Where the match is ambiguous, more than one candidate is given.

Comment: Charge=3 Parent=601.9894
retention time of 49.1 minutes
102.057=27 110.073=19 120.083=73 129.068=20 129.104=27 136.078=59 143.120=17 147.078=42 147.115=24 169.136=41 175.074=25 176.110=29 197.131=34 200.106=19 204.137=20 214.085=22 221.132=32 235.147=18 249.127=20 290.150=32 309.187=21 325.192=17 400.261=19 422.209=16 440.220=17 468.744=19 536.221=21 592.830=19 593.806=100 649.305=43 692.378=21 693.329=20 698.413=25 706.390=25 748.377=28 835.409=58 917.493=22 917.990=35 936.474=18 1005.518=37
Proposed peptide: FTTAAIDLGAHPEYLGK, leaning, 80%
Precursor neutral mass: 1802.946 Da
Peak assignments: 102.057 = imm E, 110.073 = imm H, 120.083 = imm F, 129.104 = y1-H2O, 136.078 = imm Y, 147.115 = y1, 204.137 = y2, 221.132 = a2, 249.127 = b2, 692.378 = y13(2+), 706.390 = y6

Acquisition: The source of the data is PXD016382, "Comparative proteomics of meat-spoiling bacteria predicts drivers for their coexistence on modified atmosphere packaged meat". Digestion protease: trypsin. The fragmentation method was HCD, and the measurements were made on Q Exactive HF-X.